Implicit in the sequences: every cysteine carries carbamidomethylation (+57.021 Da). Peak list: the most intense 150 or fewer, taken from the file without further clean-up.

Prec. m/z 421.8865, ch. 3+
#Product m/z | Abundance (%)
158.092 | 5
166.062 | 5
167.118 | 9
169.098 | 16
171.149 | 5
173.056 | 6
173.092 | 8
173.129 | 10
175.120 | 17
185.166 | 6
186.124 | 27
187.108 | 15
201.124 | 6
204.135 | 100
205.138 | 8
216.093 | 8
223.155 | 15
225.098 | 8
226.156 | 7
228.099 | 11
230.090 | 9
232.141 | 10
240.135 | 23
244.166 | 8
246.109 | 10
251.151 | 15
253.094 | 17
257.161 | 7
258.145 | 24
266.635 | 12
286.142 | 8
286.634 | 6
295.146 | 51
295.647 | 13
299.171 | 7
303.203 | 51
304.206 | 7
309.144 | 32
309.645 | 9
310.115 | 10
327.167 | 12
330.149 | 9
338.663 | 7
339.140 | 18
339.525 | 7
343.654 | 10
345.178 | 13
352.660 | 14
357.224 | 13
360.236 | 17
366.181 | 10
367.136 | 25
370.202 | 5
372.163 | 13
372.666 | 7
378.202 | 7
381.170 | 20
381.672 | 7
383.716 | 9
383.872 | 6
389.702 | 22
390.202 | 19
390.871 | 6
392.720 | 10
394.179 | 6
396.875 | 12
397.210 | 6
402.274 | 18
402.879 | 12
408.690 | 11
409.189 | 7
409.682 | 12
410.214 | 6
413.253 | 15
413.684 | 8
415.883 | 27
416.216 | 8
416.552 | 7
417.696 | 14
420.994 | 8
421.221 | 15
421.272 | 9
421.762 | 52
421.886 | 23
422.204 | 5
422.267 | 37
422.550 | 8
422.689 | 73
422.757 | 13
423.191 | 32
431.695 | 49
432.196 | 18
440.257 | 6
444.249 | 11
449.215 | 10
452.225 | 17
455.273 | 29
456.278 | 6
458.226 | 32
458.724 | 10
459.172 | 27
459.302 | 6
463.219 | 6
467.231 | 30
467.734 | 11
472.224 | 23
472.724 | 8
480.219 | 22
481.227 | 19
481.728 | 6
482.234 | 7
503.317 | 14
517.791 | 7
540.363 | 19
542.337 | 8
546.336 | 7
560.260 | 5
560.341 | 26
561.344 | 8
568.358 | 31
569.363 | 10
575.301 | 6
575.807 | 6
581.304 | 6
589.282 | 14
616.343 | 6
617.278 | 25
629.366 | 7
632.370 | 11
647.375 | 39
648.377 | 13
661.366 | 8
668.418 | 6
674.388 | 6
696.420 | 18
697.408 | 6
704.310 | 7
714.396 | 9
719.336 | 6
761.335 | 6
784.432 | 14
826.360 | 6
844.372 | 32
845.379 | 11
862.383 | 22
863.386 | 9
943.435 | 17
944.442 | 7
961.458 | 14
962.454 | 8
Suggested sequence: GGDHIHSGTVVGK (0.99)
Mods: none
Chemical formula: C53H86N18O18
Theoretical neutral mass: 1262.6367 Da
Mass error: +0.7 ppm
Intensity explained: 51%
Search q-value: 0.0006
Specificity: one end was not made by the enzyme
Identified fragments: 204.135 y2, 303.203 y3, 402.274 y4, 503.317 y5, 560.341 y6, 647.375 y7, 784.432 y8, 392.720 y8++, 517.791 y10++, 575.301 y11++, 383.872 y11+++, 402.879 y12+++, 367.136 b4, 480.219 b5, 617.278 b6, 309.144 b6++, 704.310 b7, 352.660 b7++, 761.335 b8, 381.170 b8++, 862.383 b9, 431.695 b9++, 961.458 b10, 186.124 y2-H2O, 187.108 y2-NH3, 629.366 y7-H2O, 383.716 y8-H2O++, 440.257 y9-H2O++, 343.654 b7-H2O++, 372.163 b8-H2O++, 844.372 b9-H2O, 943.435 b10-H2O, 472.224 b10-H2O++, 339.140 a4, 452.225 a5, 589.282 a6, 415.883 p-H2O+++, 421.886 p+++, 173.056 int. GD, 173.129 int. TV-CO, 201.124 int. TV, 223.155 int. HI-CO, 225.098 int. HS, 228.099 int. SGT-H2O, 240.135 int. GTV-H2O, 246.109 int. SGT, 251.151 int. HI, 253.094 int. DH, 258.145 int. GTV, 310.115 int. GDH, 345.178 int. SGTV, 366.181 int. DHI, 205.138 y2 isotope, 304.206 y3 isotope, 309.645 b6++ isotope, 372.666 b8-H2O++ isotope, 381.672 b8++ isotope, 416.216 p-H2O+++ isotope, 416.552 p-H2O+++ 2nd isotope, 432.196 b9++ isotope, 472.724 b10-H2O++ isotope, 561.344 y6 isotope, 575.807 y11++ isotope, 648.377 y7 isotope, 845.379 b9-H2O isotope, 863.386 b9 isotope, 944.442 b10-H2O isotope, 962.454 b10 isotope

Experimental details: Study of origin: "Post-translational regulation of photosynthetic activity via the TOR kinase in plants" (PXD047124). Sample organism: Nicotiana benthamiana. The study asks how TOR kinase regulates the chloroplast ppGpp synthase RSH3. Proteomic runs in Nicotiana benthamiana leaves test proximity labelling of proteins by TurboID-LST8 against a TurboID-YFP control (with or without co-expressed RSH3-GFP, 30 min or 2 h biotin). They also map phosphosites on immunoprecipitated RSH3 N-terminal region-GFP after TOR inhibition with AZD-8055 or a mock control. Sample conditions: material: leaf; treatment: vehicle (DMSO). For digestion, trypsin was used. Fragmentation by HCD; spectra measured on Q Exactive.